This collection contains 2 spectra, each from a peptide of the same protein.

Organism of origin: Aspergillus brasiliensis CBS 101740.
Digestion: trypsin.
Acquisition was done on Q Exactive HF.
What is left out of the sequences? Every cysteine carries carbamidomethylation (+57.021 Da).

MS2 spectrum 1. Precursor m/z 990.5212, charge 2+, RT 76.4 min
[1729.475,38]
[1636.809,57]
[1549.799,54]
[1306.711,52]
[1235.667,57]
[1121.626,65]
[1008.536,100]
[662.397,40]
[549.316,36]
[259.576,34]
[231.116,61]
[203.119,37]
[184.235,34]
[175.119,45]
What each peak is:
* 175.119 = y1
* 549.316 = y4
* 662.397 = y5
* 1008.536 = y9
* 1121.626 = y10
* 1235.667 = y11
* 1306.711 = y12
* 1549.799 = y15
* 1636.809 = y16
* 231.116 = b2
* 203.119 = a2
Suggested sequence: MVLSGGEANLASTSILFNR
Match confidence: 90%

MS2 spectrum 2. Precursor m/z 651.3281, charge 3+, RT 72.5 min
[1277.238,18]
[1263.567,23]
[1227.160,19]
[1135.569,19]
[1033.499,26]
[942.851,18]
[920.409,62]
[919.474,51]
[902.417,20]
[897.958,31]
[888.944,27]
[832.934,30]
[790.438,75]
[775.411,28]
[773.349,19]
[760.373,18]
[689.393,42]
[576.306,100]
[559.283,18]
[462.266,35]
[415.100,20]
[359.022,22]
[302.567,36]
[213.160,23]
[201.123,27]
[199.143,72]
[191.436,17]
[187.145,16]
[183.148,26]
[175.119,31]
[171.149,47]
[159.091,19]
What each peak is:
* 175.119 = y1
* 462.266 = y4
* 576.306 = y5
* 689.393 = y6
* 790.438 = y7
* 919.474 = y8
* 775.411 = y13^2
* 832.934 = y14^2
* 773.349 = b7
* 920.409 = b8
* 1033.499 = b9
* 1263.567 = b11
* 559.283 = y5-NH3
* 888.944 = y15-NH3^2
* 902.417 = b8-H2O
* 201.123 = internal SI
Suggested sequence: GTEDDRVFLETLNSISR
Match confidence: 99%

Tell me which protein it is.
Carrier domain-containing protein (ASPBRDRAFT_131188, A0A1L9UCM5).

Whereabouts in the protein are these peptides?
MVLSGGEANLASTSILFNR (287-305), GTEDDRVFLETLNSISR (483-499).

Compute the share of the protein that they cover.
4% (36 of 925 residues).